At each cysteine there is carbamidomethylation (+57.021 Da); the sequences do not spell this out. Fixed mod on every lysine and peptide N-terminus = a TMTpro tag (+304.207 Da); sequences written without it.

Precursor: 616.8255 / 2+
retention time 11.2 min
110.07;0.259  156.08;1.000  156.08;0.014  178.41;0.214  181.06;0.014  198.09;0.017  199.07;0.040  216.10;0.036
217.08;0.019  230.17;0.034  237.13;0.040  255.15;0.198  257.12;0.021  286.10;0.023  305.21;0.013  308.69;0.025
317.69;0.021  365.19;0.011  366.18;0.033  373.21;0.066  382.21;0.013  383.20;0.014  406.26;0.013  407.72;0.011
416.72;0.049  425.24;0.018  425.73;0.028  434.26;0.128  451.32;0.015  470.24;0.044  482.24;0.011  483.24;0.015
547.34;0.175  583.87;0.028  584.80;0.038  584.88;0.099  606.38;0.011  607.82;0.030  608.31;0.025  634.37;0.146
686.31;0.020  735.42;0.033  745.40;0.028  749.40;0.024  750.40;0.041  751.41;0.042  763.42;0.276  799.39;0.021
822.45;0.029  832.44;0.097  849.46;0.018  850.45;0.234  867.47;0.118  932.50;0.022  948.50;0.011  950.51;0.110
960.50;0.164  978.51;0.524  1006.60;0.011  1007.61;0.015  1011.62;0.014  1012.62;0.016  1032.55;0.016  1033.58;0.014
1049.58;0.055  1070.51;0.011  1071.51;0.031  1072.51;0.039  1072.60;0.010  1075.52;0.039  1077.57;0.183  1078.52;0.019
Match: ELSESQVH (99%)
Calculated mass: 1231.6369 Da; Backbone bonds with an ion: 7 of 7; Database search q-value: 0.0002; Protein's organism: Homo sapiens; Precursor neutral mass: 1231.636 Da
Ions assigned: {"156.08": "y1+", "255.15": "y2+", "383.20": "y3+", "470.24": "y4+", "686.31": "y6+", "799.39": "y7+", "434.26": "b1+", "547.34": "b2+", "634.37": "b3+", "763.42": "b4+", "850.45": "b5+", "978.51": "b6+", "1077.57": "b7+", "237.13": "y2-H2O+", "365.19": "y3-H2O+", "366.18": "y3-NH3+", "745.40": "b4-H2O+", "832.44": "b5-H2O+", "960.50": "b6-H2O+", "406.26": "a1+", "606.38": "a3+", "735.42": "a4+", "822.45": "a5+", "950.51": "a6+", "1049.58": "a7+", "607.82": "parent-H2O++", "608.31": "parent-NH3++", "198.09": "int SQ-H2O", "199.07": "int SE-H2O", "216.10": "int SQ", "217.08": "int SE", "110.07": "imm(H)", "305.21": "tag ion"}

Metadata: Organism(s): Homo sapiens. Experimental condition: strain: HCT116; material: cell lysate; extract: soluble fraction after 48-58 °C heat gradient; multiplexed treatments: water control, O-acetyl-ADP-ribose, ADP-ribose, nicotinamide, NAD, AMP (1 mM each). Enzyme used for proteolysis: trypsin. Fragmentation: HCD; instrument: Orbitrap Fusion Lumos.